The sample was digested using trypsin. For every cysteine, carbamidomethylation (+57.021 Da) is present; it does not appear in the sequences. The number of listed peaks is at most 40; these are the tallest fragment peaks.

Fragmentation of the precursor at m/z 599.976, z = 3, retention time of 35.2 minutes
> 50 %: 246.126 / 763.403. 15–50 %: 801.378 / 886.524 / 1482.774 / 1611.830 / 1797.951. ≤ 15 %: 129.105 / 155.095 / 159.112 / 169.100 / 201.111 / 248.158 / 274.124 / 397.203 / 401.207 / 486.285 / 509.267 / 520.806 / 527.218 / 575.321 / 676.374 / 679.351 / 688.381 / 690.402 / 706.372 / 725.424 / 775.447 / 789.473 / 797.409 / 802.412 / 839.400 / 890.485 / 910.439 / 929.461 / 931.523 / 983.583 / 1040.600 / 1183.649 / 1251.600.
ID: SVEALDHDGVVEMIRK
How sure: 0.99
PTMs: none
Chemical formula: C76H128N22O26S
Intensity explained: 24%
Bond coverage: 8 of 15
Precursor neutral mass: 1796.906 Da
Order not shown by the fragments: S1-V2, L5-D6, H7-D8, G9-V10, M13-K16
Identified fragments:
- 129.105: y_1-H2O
- 159.112: a_2
- 169.100: b_2-H2O
- 676.374: y_5
- 706.372: y_12^2
- 775.447: y_6
- 797.409: y_14-H2O^2
- 931.523: y_8
- 1183.649: y_10
- 1251.600: b_12
- 1482.774: y_13
- 1611.830: y_14